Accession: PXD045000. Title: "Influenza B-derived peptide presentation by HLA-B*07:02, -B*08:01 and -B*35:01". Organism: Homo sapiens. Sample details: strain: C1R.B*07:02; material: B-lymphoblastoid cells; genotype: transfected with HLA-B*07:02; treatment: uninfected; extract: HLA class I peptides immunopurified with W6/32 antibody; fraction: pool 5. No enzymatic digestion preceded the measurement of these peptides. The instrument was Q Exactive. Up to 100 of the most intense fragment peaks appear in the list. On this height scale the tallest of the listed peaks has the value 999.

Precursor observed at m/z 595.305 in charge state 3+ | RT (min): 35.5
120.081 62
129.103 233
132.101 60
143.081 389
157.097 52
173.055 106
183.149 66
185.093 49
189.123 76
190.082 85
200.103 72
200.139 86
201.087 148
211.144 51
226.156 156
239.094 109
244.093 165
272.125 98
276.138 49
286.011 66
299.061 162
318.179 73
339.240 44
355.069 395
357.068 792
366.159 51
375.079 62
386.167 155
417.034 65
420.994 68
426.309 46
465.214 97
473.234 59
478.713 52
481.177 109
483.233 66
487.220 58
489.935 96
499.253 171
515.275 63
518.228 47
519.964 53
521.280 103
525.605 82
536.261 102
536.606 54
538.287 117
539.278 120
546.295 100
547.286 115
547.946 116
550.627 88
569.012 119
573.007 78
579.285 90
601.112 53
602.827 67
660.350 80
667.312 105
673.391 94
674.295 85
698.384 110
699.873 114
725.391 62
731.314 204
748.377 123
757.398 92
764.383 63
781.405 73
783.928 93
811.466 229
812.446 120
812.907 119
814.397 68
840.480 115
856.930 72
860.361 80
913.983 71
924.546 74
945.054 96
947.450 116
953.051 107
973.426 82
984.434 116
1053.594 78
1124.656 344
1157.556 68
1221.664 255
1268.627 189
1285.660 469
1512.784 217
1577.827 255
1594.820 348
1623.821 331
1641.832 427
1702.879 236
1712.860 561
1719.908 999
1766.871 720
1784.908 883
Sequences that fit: {"AAENIKALIEHEM[Oxidation]KNG": "confident, 99%"}
Mods: oxidation on M13 | Elemental formula: C75H126N22O26S | Monoisotopic mass: 1782.8934 Da | Intensity explained: 41% | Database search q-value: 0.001 | Order not shown by the fragments: H11-E12, N15-G16
Matched peaks: b2 = 143.08, y2-NH3 = 173.06, y2 = 190.08, b3 = 272.13, y3 = 318.18, y6^2 = 366.16, b4 = 386.17, int IKAL = 426.31, y4 = 465.21, y8-NH3^2 = 478.71, y8^2 = 487.22, b5 = 499.25, y10-CH4SO^2 = 547.29, y14^3 = 547.95, y10^2 = 579.29, b12^2 = 660.35, y6-CH4SO = 667.31, b7 = 698.38, y12^2 = 699.87, y6 = 731.31, y13-NH3^2 = 748.38, b8 = 811.47, y14-NH3^2 = 812.91, y15^2 = 856.93, y7 = 860.36, b9 = 924.55, y8 = 973.43, b10 = 1053.59, y10 = 1157.56, y11-CH4SO = 1221.66, y11-NH3 = 1268.63, y11 = 1285.66, y13 = 1512.78, y14-CH4SO = 1577.83, b14 = 1594.82, y14-H2O = 1623.82, y14 = 1641.83, y15 = 1712.86